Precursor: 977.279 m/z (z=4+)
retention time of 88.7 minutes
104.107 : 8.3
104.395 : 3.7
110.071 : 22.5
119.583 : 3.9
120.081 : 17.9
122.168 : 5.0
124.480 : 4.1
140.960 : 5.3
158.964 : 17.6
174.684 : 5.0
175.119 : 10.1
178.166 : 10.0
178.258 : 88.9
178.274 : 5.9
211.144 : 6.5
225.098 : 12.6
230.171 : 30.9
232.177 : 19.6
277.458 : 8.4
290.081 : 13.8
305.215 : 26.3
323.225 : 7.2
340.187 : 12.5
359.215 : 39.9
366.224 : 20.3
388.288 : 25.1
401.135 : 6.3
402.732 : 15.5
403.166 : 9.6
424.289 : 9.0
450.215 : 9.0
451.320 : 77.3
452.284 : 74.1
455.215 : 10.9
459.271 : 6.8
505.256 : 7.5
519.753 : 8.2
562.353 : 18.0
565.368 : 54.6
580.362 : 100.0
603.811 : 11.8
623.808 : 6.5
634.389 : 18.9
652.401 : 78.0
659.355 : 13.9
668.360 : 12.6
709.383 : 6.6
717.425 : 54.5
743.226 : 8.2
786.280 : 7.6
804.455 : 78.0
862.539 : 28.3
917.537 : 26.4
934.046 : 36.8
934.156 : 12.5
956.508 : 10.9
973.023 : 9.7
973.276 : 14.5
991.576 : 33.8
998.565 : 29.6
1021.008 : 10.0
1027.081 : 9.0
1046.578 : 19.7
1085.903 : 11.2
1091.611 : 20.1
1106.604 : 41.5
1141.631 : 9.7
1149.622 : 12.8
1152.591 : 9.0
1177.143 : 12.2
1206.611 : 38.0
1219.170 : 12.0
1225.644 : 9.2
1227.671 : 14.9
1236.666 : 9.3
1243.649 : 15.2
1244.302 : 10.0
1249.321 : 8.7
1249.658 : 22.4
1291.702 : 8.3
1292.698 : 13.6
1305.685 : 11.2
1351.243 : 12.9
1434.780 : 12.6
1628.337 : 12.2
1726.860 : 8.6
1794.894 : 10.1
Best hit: [+304.2071]-FISPLEDQTVK[+304.2071]EGQTATFVC[+57.0215]ELSHEK[+304.2071] (almost certain, 99%)
Mods: a TMTpro tag on the N-terminus, a TMTpro tag on K11, carbamidomethylation on C20 and a TMTpro tag on K26
Chemical formula: C155[13C]21H280N36[15N]6O54S
Monoisotopic mass: 3905.0702 Da
Intensity explained: 68%
Bond coverage: 21 of 25
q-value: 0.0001
Organism: Mus musculus
Observed mass: 3905.087 Da
Assigned peaks:
110.07: immonium H
120.08: immonium F
211.14: PL internal
225.10: SH internal
290.08: C[+57.0215]E internal
305.22: tag ion
340.19: PLE internal
359.22: y_3(2+)
402.73: y_4(2+)
403.17: C[+57.0215]EL internal
424.29: a_1
451.32: y_1
452.28: b_1
455.22: PLED internal
459.27: y_5(2+)
562.35: y_2-18
565.37: b_2
580.36: y_2
603.81: y_7(2+)
634.39: b_3-18
652.40: b_3
717.43: y_3
804.46: y_4
862.54: b_5
917.54: y_5
934.05: b_11(2+)
934.16: y_19(3+)
973.02: precursor-17(4+)
973.28: precursor-17(4+) 13C
991.58: b_6
998.57: b_12(2+)
1027.08: b_13(2+)
1046.58: y_6
1106.60: b_7
1141.63: b_15(2+)
1152.59: b_25(3+)
1177.14: b_16(2+)
1206.61: y_7
1219.17: b_17-17(2+)
1227.67: b_17(2+)
1236.67: y_16(2+)
1292.70: b_18-17(2+)
1305.69: y_8
1434.78: b_10

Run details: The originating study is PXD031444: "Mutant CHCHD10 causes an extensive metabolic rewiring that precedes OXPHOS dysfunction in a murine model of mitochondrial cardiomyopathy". Sample from Mus musculus. The study asks how mutant CHCHD10 drives metabolic rewiring and the mitochondrial integrated stress response in the heart before bioenergetic failure. Heart tissue from CHCHD10 knock-in mutant mice and wild-type controls was profiled by proteomics. Sample conditions: material: heart. The peptides come from proteins digested with trypsin. Instrument = Orbitrap Fusion Lumos; fragmentation = HCD.